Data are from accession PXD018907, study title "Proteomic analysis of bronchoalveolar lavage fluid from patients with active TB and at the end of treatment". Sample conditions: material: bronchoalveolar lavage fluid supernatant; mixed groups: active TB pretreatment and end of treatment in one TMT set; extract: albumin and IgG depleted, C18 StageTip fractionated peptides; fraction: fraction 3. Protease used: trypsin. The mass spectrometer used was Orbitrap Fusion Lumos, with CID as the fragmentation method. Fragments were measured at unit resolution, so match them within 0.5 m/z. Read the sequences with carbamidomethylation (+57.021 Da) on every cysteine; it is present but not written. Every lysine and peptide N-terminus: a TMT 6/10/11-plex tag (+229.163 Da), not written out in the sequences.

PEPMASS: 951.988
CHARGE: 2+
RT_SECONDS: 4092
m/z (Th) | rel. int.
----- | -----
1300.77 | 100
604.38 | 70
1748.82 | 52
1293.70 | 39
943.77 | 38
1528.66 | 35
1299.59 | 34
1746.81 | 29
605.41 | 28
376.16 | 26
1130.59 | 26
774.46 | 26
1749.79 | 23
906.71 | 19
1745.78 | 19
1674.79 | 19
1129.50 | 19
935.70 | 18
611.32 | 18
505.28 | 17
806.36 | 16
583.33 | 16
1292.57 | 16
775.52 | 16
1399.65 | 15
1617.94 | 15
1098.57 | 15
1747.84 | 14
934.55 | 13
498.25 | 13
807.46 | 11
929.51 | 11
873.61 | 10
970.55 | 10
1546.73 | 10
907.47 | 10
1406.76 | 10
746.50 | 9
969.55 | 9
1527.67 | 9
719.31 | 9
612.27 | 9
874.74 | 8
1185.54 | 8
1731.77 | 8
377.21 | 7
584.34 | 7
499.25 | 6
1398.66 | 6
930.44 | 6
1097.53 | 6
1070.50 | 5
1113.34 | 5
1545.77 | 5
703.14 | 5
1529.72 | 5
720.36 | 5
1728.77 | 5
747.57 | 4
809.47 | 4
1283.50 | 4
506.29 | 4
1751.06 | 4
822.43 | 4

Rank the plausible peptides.
GPNLYCYSDVEK
Reliability: secure, 99%

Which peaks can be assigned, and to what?
376.16,y1
505.28,y2
604.38,y3
719.31,y4
806.36,y5
969.55,y6
1129.50,y7
1292.57,y8
498.25,b3
611.32,b4
774.46,b5
934.55,b6
1097.53,b7
1299.59,b9
1398.66,b10
1527.67,b11
583.33,a4
746.50,a5
943.77,precursor-NH3++
377.21,y1 13C
506.29,y2 13C
605.41,y3 13C
612.27,b4 13C
720.36,y4 13C
775.52,b5 13C

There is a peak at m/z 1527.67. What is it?
The peak at m/z 1527.67 comes from b11, that is, the first 11 residues (GPNLYCYSDVE), charge 1+.

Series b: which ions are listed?
b3, b4, b5, b6, b7, b9, b10 and b11.

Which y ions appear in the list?
y1, y2, y3, y4, y5, y6, y7 and y8.